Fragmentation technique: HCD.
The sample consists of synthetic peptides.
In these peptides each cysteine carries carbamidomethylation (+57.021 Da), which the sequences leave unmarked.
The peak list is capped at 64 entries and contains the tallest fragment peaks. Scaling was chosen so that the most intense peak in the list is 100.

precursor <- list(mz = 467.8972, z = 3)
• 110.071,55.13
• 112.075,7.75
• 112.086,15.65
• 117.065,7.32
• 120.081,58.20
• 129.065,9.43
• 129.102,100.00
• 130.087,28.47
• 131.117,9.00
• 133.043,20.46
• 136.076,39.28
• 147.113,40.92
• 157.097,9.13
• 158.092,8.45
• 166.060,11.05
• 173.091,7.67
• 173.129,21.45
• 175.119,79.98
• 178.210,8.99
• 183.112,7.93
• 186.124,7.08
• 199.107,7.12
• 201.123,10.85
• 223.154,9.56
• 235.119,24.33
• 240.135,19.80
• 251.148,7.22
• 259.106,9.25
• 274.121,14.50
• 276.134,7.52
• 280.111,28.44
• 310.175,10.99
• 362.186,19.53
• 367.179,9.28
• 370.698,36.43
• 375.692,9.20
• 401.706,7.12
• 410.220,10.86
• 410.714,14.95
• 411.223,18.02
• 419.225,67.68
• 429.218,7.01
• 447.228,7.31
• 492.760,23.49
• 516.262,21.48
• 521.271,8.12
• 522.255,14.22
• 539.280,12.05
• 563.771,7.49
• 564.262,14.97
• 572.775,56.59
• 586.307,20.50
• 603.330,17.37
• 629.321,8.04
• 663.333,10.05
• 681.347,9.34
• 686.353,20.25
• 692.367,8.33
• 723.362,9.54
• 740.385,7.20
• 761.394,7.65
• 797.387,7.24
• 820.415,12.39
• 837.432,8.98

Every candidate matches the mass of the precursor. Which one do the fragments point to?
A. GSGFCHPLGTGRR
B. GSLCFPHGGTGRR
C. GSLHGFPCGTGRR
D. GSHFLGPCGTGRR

GSLCFPHGGTGRR, listed as B.

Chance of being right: 99%
Identified fragments: 175.12 y1 | 419.23 y8^2 | 120.08 immonium F | 572.78 y10^2 | 110.07 immonium H | 370.70 y7^2 | 235.12 int. PH | 492.76 y9^2 | 173.13 int. SL-28 | 586.31 y6-17 | 133.04 immonium C(cam) | 240.14 b3-18 | 362.19 y7-17^2 | 603.33 y6 | 112.09 immonium R-17 | 564.26 y10-17^2 | 410.71 y8-17^2 | 274.12 int. LC | 820.42 y8-17 | 410.22 y8-18^2 | 201.12 int. SL | 723.36 y7-17 | 158.09 y1-17 | 629.32 y11^2 | 183.11 int. SL-18 | 563.77 y10-18^2 | 117.07 a2 | 740.39 y7